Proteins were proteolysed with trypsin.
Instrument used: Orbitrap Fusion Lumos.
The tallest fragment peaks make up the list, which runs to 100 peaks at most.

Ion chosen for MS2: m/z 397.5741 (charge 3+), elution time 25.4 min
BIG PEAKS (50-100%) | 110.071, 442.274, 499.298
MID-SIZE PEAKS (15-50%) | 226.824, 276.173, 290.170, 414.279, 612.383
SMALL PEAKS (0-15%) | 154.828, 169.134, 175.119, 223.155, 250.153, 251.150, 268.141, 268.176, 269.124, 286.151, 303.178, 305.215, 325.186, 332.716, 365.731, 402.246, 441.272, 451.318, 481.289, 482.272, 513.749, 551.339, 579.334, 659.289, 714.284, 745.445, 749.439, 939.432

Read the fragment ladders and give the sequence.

The neutral mass of the precursor (m/z 397.5741, 3+) is 1189.700 Da.

y series | from C-terminus | start H2O + H+ (19.018):
y1 175.119: +156.101 = R
y2 303.178: +128.059 = Q
y3 402.246: +99.068 = V
y4 499.298: +97.052 = P
y5 612.383: +113.085 = L/I
y6 749.439: +137.056 = H
The gap from the last y ion to the whole peptide (MH+) is 441.27, which corresponds to H with the terminal +304.21

b ladder from the N-terminus, baseline proton = 1.007:
b1 442.274: +441.267 = H with the terminal +304.21
b2 579.334: +137.060 = H

Calculated mass 1189.700 Da; matched peptide [+304.2071]-HHLPVQR. The masses do not tell L from I, so that choice is not read from the ladders.

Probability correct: 0.99
Peak identities:
175.119	y1
303.178	y2
402.246	y3
499.298	y4
250.153	y4 2+
612.383	y5
749.439	y6
442.274	b1
579.334	b2
290.170	b2 2+
286.151	y2-NH3
481.289	y4-H2O
482.272	y4-NH3
414.279	a1
551.339	a2
223.155	HL-CO internal
251.150	HL internal
325.186	PVQ internal
110.071	H immonium
305.215	whole tag